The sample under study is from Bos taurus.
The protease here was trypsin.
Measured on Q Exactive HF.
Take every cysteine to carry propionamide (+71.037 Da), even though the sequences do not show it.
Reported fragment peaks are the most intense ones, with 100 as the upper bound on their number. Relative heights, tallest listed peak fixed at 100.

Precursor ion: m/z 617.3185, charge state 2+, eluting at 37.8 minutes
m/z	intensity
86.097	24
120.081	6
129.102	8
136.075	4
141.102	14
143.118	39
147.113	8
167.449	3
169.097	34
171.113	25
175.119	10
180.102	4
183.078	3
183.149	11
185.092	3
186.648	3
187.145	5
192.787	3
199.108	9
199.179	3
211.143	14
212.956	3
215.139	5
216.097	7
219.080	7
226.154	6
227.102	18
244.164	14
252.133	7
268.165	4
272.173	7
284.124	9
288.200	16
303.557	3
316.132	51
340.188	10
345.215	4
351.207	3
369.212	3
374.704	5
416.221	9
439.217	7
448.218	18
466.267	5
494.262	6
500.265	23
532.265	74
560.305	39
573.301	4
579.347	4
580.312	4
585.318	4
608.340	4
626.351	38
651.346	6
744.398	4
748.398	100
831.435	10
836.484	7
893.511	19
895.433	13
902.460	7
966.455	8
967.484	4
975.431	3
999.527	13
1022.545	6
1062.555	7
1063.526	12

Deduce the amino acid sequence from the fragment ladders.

Taking the precursor at m/z 617.3185 with its charge of 2+, we get a neutral mass of 1232.622 Da.

y series, C-terminal end first, starting from the mass of water plus a proton (19.018):
y1 175.119: +156.101 = R
y2 288.200: +113.081 = L/I
y4 580.312: +292.112 = possibly E + Y (order not shown)
y5 651.346: +71.034 = A
y6 748.398: +97.052 = P
y7 895.433: +147.035 = M(+15.99)
y9 1063.526: +168.093 = possibly A + P (order not shown)
Interval from the last y ion to the full peptide (MH+): 170.10 = possibly A + V, or G + L/I (order not shown)

The b series is read from the N-terminus and starts from a proton (1.007):
b2 171.113: +170.106 = possibly A + V, or G + L/I (order not shown)
b3 268.165: +97.052 = P

From b 268.165, y 895.433 and the neutral mass: 71.04 = A

Partial sequence: [170.106]PAM(ox)PA[292.112]LR. L stands for leucine or isoleucine, which have the same mass.

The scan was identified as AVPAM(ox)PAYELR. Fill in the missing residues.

AV weighs 170.106, for the gap of 170.106.
YE weighs 292.106, for the gap of 292.112.
Total: 1232.622 Da calculated, 1232.622 Da from the precursor.

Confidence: 0.99
Annotated peaks: 748.398 is y6+, 532.265 is y9++, 316.132 is int(PAM(ox)), 143.118 is a2+, 169.097 is int(PA), 171.113 is b2+, 86.097 is imm. L/I, 500.265 is y9-CH4SO++, 448.218 is y7++, 288.200 is y2+, 141.102 is int(PA-CO), 999.527 is y9-CH4SO+, 895.433 is y7+, 1063.526 is y9+, 175.119 is y1+, 831.435 is y7-CH4SO+, 416.221 is y7-CH4SO++, 439.217 is y7-H2O++, 219.080 is int(AM(ox)), 651.346 is y5+, 374.704 is y6++, 136.075 is imm. Y, 585.318 is precursor-CH4SO++, 580.312 is y4+, 268.165 is b3+
Apparently also in the isolation window: IPEGPIPPSTPK/2 at m/z 616.85, with 147.113 is y1+, 211.143 is b2+, 244.164 is y2+, 340.188 is b3+, 345.215 is y3+, 494.262 is b5+, 626.351 is y6+, 836.484 is y8+, 893.511 is y9+, 1022.545 is y10+